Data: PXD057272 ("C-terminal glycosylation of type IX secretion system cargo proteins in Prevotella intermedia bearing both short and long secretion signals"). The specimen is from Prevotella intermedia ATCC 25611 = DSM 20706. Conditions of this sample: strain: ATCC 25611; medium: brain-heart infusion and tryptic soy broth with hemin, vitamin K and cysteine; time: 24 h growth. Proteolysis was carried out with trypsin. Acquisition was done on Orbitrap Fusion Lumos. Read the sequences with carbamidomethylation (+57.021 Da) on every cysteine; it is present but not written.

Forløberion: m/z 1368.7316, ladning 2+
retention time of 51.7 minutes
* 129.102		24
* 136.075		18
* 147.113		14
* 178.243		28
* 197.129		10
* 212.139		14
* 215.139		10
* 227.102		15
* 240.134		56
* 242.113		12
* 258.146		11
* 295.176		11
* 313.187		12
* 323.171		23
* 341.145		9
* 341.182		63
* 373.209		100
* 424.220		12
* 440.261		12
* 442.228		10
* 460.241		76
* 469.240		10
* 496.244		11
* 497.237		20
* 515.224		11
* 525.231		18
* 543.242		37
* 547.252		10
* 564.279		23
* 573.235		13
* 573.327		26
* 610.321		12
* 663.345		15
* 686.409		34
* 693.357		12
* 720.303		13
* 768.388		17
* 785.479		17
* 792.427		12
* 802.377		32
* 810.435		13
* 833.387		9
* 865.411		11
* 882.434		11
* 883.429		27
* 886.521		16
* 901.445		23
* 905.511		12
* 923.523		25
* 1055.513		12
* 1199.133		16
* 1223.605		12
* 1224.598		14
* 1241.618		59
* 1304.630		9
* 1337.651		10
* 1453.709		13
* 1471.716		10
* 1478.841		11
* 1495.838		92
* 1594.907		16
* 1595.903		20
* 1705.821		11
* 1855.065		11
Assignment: [Delta:H(2)C(2)]-VNTPGSVSDMKVPENGVLTVLISPEK (85%)
Calculated mass: 2735.4415 Da
Mass error: +2.6 ppm
Explained intensity: 67%
Backbone bonds with an ion: 12 of 25
Precursor neutral mass: 2735.449 Da
Stretches of unproven order: V1-N2, P4-S8, D9-K11, P13-L18, P24-E25
Interpreted peaks: 147.11 y1, 373.21 y3, 460.24 y4, 573.33 y5, 686.41 y6, 785.48 y7, 886.52 y8, 1495.84 y14, 1594.91 y15, 240.13 b2, 341.18 b3, 768.39 b8, 1241.62 b12, 129.10 y1-H2O, 258.15 y2-H2O, 442.23 y4-H2O, 323.17 b3-H2O, 564.28 b6-H2O, 663.35 b7-H2O, 865.41 b9-H2O, 1223.61 b12-H2O, 1224.60 b12-NH3, 212.14 a2, 313.19 a3, 197.13 internal VP, 215.14 internal LT, 227.10 internal PE, 242.11 internal PGS, 341.15 internal PEN, 497.24 internal PENGV, 543.24 internal PGSVSD, 610.32 internal PENGVL, 1595.90 y15 isotope